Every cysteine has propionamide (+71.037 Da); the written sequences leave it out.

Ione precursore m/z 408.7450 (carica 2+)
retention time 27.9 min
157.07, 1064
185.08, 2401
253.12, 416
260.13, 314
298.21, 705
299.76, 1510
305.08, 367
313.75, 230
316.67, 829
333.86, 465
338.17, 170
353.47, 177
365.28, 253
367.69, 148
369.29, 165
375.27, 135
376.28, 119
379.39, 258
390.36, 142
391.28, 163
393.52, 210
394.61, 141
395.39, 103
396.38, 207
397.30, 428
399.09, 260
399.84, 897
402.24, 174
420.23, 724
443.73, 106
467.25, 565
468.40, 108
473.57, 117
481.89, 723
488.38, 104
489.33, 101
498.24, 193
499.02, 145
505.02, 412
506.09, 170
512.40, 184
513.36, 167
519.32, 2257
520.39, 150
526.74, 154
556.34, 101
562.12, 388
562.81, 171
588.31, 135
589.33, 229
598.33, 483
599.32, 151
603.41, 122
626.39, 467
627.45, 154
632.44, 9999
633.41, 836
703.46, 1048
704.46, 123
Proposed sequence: LALVDASK
Reliability: confident
Formula: C36H65N9O12 | Monoisotopic mass: 815.4753 Da | Precursor mass error: +0.2 ppm | Cleavages seen: 5 of 7 | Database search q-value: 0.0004 | Neutral mass: 815.475 Da
Fragment ions: y3 305.08; y4 420.23; y5 519.32; y5++ 260.13; y6 632.44; y6++ 316.67; y7 703.46; b2 185.08; b3 298.21; b4 397.30; b4-H2O 379.39; a2 157.07; parent-H2O++ 399.84; y5 isotope 520.39; y6 isotope 633.41; y7 isotope 704.46

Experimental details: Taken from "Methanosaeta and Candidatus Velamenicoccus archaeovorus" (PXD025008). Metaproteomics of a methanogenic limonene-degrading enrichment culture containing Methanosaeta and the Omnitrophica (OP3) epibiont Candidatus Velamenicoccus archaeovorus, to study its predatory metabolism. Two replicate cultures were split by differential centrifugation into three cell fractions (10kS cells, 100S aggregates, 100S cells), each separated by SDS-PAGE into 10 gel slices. Recorded for this sample: run type: fraction series; organism: Methanosaeta and Candidatus Velamenicoccus archaeovorus (enrichment culture); material: cells; medium: methanogenic medium with limonene as carbon source; fraction: gel slice 10. Proteins were subjected to digestion with trypsin. For these measurements the instrument was LTQ Orbitrap Velos and fragmentation was done by CID. Fragments were measured at unit resolution, so match them within 0.5 m/z.